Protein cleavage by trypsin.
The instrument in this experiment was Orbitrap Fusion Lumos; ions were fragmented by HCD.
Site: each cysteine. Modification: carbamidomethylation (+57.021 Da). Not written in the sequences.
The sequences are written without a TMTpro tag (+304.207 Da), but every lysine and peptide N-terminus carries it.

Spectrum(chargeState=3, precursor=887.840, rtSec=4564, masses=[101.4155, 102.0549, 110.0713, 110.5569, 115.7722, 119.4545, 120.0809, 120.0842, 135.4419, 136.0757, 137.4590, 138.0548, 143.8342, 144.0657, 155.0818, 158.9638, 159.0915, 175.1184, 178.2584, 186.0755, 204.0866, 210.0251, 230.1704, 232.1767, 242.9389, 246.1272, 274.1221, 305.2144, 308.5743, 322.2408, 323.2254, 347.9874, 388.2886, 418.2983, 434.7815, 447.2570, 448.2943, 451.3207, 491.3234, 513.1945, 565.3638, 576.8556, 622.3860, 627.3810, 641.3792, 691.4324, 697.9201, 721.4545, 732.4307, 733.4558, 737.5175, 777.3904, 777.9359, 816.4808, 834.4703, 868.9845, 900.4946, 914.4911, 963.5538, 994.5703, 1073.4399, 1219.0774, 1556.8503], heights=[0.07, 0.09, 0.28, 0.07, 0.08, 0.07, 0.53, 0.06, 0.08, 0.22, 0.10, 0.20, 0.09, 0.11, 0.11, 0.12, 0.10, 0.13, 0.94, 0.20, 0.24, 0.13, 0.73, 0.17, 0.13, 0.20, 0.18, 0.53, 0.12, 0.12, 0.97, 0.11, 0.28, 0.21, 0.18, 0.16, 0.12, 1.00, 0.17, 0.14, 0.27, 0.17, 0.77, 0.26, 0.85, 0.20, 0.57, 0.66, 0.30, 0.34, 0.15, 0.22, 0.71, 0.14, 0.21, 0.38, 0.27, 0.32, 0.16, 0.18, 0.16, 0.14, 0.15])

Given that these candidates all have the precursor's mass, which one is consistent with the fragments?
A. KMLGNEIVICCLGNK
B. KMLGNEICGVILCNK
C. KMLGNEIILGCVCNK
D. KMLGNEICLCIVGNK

Best fit: D

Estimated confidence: 99%
Peak annotations:
| m/z | ion |
|---|---|
| 102.0549 | imm(E) |
| 305.2144 | cleaved tag |
| 434.7815 | b2^2 |
| 451.3207 | y1 |
| 491.3234 | b3^2 |
| 565.3638 | y2 |
| 576.8556 | b5^2 |
| 622.3860 | y3 |
| 641.3792 | b6^2 |
| 697.9201 | b7^2 |
| 721.4545 | y4 |
| 737.5175 | b1 |
| 777.9359 | b8^2 |
| 834.4703 | b9^2 |
| 914.4911 | b10^2 |
| 994.5703 | y6 |